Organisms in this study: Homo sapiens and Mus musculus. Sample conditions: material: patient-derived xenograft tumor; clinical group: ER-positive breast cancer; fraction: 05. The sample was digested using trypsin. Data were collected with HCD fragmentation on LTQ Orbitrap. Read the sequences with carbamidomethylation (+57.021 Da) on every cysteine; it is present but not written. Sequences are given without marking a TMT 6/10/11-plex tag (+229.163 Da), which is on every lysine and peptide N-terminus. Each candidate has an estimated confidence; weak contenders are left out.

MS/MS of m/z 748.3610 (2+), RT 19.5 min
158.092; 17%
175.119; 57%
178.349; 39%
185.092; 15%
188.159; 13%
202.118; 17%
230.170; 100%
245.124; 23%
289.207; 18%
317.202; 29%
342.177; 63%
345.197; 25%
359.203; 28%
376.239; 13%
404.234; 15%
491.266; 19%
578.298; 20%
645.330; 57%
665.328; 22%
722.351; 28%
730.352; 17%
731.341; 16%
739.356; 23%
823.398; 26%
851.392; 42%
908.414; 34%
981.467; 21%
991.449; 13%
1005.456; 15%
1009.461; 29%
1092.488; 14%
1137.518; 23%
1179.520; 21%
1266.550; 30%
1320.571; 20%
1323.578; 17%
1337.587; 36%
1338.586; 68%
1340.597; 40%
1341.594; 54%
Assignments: 175.119 = y1+, 359.203 = y3+, 645.330 = y6+, 1005.456 = y10+, 1092.488 = y11+, 1179.520 = y12+, 317.202 = b1+, 404.234 = b2+, 491.266 = b3+, 578.298 = b4+, 665.328 = b5+, 722.351 = b6+, 851.392 = b7+, 908.414 = b8+, 1009.461 = b9+, 1137.518 = b10+, 158.092 = y1-NH3+, 245.124 = y2-NH3+, 342.177 = y3-NH3+, 991.449 = b9-H2O+, 289.207 = a1+, 376.239 = a2+, 823.398 = a7+, 981.467 = a9+, 739.356 = p-H2O++, 185.092 = internal PS, 230.170 = whole tag
Rank 1: SSSSSGEGTQPSR - confident
Monoisotopic mass: 1494.7113 Da; Precursor error: -2.6 ppm; Share of listed intensity explained: 67%; Cleavages seen: 11 of 12; Source protein: Ubiquilin-2 (UBQLN2, Q9UHD9); Residues: 297-309; Measured neutral mass: 1494.707 Da; Specificity: one end was not made by the enzyme